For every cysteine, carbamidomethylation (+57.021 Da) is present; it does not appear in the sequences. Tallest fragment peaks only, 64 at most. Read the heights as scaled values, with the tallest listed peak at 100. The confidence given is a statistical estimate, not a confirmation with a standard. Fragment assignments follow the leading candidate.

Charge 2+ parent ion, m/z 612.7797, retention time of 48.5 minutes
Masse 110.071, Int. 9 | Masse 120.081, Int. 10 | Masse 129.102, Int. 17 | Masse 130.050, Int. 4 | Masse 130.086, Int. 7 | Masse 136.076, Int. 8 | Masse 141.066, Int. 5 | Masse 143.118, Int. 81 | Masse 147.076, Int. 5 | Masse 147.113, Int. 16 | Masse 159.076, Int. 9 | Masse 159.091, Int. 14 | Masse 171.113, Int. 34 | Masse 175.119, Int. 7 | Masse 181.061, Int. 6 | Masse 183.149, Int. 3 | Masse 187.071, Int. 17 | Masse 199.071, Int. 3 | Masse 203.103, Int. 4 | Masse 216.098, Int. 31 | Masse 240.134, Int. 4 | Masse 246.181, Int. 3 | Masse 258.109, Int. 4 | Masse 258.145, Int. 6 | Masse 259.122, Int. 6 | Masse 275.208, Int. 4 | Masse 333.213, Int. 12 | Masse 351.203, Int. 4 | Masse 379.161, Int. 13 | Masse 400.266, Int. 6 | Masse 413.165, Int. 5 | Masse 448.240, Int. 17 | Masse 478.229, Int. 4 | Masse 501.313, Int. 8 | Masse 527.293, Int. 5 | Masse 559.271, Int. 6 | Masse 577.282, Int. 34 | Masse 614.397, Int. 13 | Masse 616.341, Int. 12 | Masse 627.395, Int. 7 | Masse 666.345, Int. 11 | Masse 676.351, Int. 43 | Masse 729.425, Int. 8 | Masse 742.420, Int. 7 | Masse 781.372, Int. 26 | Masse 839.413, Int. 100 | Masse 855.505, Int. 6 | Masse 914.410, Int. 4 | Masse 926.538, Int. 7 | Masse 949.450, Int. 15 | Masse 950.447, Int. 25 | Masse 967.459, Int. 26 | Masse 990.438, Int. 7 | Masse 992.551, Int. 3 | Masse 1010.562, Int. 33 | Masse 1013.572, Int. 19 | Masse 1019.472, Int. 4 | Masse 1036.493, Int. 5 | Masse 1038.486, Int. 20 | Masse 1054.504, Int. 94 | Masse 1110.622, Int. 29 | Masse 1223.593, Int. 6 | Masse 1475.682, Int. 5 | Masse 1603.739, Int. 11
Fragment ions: 120.081 [immonium F]; 129.102 [y1-H2O]; 130.086 [y1-NH3]; 147.113 [y1]; 159.076 [a2]; 159.091 [immonium W]; 187.071 [b2]; 258.109 [b3]; 275.208 [y2]; 666.345 [y5]; 781.372 [y6]; 967.459 [y7]; 1038.486 [y8]
Rank 1: GEAWDFDEKK 0.99
PTMs: none; Chemical formula: C55H77N13O19; Share of listed intensity explained: 19%; Backbone bonds with an ion: 6 of 9; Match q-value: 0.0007; Neutral mass: 1223.545 Da; Residues whose order the peaks leave open: G1-E2, F6-E8
Apparently also in the isolation window: AVSQYVEDSVK (2+), giving 171.113 [b2]; 246.181 [y2]; 258.145 [b3]; 333.213 [y3]; 448.240 [y4]; 577.282 [y5]; 676.351 [y6]; 839.413 [y7]; 1054.504 [y9]

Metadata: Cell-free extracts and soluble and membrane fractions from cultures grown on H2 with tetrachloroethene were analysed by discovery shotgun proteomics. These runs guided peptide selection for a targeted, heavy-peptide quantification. Proteins were proteolysed with trypsin. MS used: Orbitrap Exploris 480.